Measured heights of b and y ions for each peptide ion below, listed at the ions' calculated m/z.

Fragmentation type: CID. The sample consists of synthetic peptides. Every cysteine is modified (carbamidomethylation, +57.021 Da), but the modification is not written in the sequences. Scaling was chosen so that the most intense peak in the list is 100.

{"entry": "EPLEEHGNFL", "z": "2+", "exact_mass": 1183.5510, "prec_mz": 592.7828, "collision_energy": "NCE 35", "mz_array": [279.170,294.150,423.193,450.235,453.701,469.229,479.735,527.235,528.261,587.294,716.336,735.331,792.352,845.379,906.395,958.463,1053.464], "intensity_array": [100,44,20,8,8,12,40,96,12,12,48,4,8,64,16,8,4], "annotation": ["y(2)","y(5)++","y(7)++","y(4)","b(8)++","b(4)","y(8)++","b(9)++","y(9)++","y(5)","y(6)","b(6)","b(7)","y(7)","b(8)","y(8)","b(9)"]}

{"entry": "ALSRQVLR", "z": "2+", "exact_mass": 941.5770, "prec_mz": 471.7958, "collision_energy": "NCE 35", "mz_array": [175.119,185.128,258.169,272.160,288.203,328.198,336.219,379.735,384.740,387.271,428.262,436.277,515.330,556.320,655.389,758.463,768.473], "intensity_array": [56,11,1,4,12,5,4,11,2,12,16,7,27,10,37,3,100], "annotation": ["y(1)","b(2)","y(4)++","b(3)","y(2)","b(6)++","y(5)++","y(6)++","b(7)++","y(3)","b(4)","y(7)++","y(4)","b(5)","b(6)","y(6)","b(7)"]}

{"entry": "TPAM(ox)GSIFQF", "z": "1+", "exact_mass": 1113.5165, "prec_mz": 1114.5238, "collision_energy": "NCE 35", "mz_array": [417.180,441.213,474.202,554.297,561.234,641.329,674.318,698.351,821.386,845.386,916.423,949.445,1013.476], "intensity_array": [10,5,5,3,9,2,43,6,31,23,27,100,12], "annotation": ["b(4)","y(3)","b(5)","y(4)","b(6)","y(5)","b(7)","y(6)","b(8)","y(7)","y(8)","b(9)","y(9)"]}

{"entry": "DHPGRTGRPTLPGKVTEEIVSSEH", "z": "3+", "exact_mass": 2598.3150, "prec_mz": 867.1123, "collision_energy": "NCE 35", "mz_array": [459.183,558.252,671.336,785.434,813.423,835.958,900.479,965.000,1021.543,1071.077,1097.085,1114.593,1125.595,1158.109,1174.122,1222.630], "intensity_array": [10,5,5,5,10,5,5,14,14,14,10,5,5,10,19,100], "annotation": ["y(4)","y(5)","y(6)","b(15)++","y(15)++","b(16)++","b(17)++","b(18)++","b(19)++","b(20)++","y(20)++","b(21)++","y(21)++","b(22)++","y(22)++","b(23)++"]}

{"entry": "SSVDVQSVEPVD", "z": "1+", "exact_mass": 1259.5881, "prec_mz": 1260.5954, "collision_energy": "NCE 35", "mz_array": [389.167,459.209,488.235,558.277,616.294,645.309,703.326,773.368,802.394,872.436,931.437,987.463,1028.490,1086.531,1127.558], "intensity_array": [1,7,6,1,9,8,8,12,29,3,100,2,6,2,62], "annotation": ["b(4)","y(4)","b(5)","y(5)","b(6)","y(6)","b(7)","y(7)","b(8)","y(8)","b(9)","y(9)","b(10)","y(10)","b(11)"]}

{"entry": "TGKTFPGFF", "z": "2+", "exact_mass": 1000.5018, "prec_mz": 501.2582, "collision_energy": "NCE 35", "mz_array": [159.076,166.086,287.171,313.155,370.176,388.219,418.719,467.229,535.287,614.297,689.362,715.345,836.430,843.440,900.461], "intensity_array": [5,30,10,15,18,11,100,72,51,4,38,10,89,2,1], "annotation": ["b(2)","y(1)","b(3)","y(2)","y(3)","b(4)","b(8)++","y(4)","b(5)","y(5)","b(7)","y(6)","b(8)","y(7)","y(8)"]}

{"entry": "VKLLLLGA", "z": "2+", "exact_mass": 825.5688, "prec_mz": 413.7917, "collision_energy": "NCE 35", "mz_array": [147.076,227.673,228.171,260.160,341.255,369.268,373.245,454.339,486.329,567.423,599.413,680.507,727.508,737.528], "intensity_array": [29,18,47,35,12,18,100,76,12,47,76,76,12,12], "annotation": ["y(2)","b(4)++","b(2)","y(3)","b(3)","b(7)++","y(4)","b(4)","y(5)","b(5)","y(6)","b(6)","y(7)","b(7)"]}

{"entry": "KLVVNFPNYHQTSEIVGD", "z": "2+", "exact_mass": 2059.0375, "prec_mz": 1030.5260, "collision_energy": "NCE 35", "mz_array": [341.255,440.323,554.366,670.859,701.434,720.341,721.383,764.899,798.487,829.420,848.400,885.962,912.530,935.497,964.007,966.479,985.458,1075.594,1148.522,1212.652,1262.565,1340.711,1359.618,1441.759,1506.686,1528.791,1620.729,1657.833,1719.797], "intensity_array": [1,4,2,5,11,1,4,2,2,35,2,77,5,100,26,1,6,6,2,11,1,8,19,4,6,2,5,2,3], "annotation": ["b(3)","b(4)","b(5)","b(11)++","b(6)","y(7)","b(12)++","b(13)++","b(7)","b(14)++","y(8)","b(15)++","b(8)","b(16)++","b(17)++","y(17)++","y(9)","b(9)","y(10)","b(10)","y(11)","b(11)","y(12)","b(12)","y(13)","b(13)","y(14)","b(14)","y(15)"]}

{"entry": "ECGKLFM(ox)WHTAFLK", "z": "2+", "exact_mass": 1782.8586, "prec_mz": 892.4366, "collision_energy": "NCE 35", "mz_array": [260.197,407.265,475.197,478.302,579.350,588.281,603.265,653.789,655.342,689.308,716.409,719.389,735.349,747.900,762.842,819.384,827.915,882.385,902.488,1049.524,1068.464,1196.592,1205.523,1306.571,1309.676,1377.608,1494.793,1524.676], "intensity_array": [3,17,7,14,24,17,7,3,3,17,41,14,14,59,21,90,100,28,28,38,14,59,21,7,45,14,10,7], "annotation": ["y(2)","y(3)","b(4)","y(4)","y(5)","b(5)","b(9)++","b(10)++","y(10)++","b(11)++","y(6)","y(11)++","b(6)","y(12)++","b(12)++","b(13)++","y(13)++","b(7)","y(7)","y(8)","b(8)","y(9)","b(9)","b(10)","y(10)","b(11)","y(12)","b(12)"]}

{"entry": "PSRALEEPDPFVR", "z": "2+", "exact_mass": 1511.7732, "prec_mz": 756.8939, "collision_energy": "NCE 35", "mz_array": [518.309,654.357,730.388,783.400,859.431,995.479,1172.595,1338.669], "intensity_array": [100,6,5,7,4,94,1,1], "annotation": ["y(4)","b(6)","y(6)","b(7)","y(7)","b(9)","y(10)","b(12)"]}

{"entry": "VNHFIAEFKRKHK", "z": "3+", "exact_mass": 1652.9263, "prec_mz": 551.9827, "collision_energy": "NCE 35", "mz_array": [214.119,284.172,284.688,351.178,422.269,486.791,498.246,522.309,543.790,568.368,578.851,611.330,652.385,685.888,720.915,754.418,777.936,811.410], "intensity_array": [6,6,6,14,28,6,11,14,25,3,28,6,42,50,100,31,8,14], "annotation": ["b(2)","y(2)","y(4)++","b(3)","y(6)++","y(7)++","b(4)","y(8)++","b(9)++","y(4)","y(9)++","b(5)","y(10)++","b(11)++","y(11)++","b(12)++","y(12)++","b(7)"]}